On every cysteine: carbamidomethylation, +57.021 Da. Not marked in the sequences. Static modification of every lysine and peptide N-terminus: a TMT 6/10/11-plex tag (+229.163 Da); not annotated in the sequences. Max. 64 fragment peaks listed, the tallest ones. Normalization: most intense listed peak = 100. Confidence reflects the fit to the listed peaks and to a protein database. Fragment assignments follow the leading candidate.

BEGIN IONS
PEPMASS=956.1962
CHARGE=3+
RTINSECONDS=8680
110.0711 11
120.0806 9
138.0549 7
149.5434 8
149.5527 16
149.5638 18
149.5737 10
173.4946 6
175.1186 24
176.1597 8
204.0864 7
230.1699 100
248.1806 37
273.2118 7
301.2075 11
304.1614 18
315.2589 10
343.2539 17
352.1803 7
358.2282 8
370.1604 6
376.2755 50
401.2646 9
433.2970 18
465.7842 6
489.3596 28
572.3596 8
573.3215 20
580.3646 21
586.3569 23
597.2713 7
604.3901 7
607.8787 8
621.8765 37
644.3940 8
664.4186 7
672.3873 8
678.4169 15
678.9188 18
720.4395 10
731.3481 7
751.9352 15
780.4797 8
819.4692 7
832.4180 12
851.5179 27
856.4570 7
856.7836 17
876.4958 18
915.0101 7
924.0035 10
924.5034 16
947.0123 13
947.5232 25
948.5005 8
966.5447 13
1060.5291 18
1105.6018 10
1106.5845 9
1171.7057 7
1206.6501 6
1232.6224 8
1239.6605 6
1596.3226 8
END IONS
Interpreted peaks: 376.28 y1 +K; 489.36 y2 +I; 604.39 y3 +D; 819.47 y5 +SQ; 876.50 y6 +G; 1105.60 y9 +GTA; 1206.65 y10 +T; 401.26 b3^2 +VKD; 465.78 b4^2 +E; 1171.71 b6 +LQ; 586.36 b6^2; 621.88 b7^2 +A; 678.42 b8^2 +L; 751.94 b9^2 +M[Oxidation]; 230.17 intact tag; 678.92 b8^2+i
ID: VKDELQALM[Oxidation]SATGTAGSQDIK
Conf.: 99%
Elemental formula: C114[13C]12H215N28[15N]3O41S
Calculated mass: 2865.5726 Da
Share of listed intensity explained: 38%
Backbone bonds with an ion: 13 of 20
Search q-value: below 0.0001

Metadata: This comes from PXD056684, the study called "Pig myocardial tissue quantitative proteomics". Species: Sus scrofa domesticus. Conditions of this sample: strain: Large White; material: myocardial tissue. The enzyme used for digestion was trypsin. Recorded with HCD fragmentation (instrument: Orbitrap Fusion).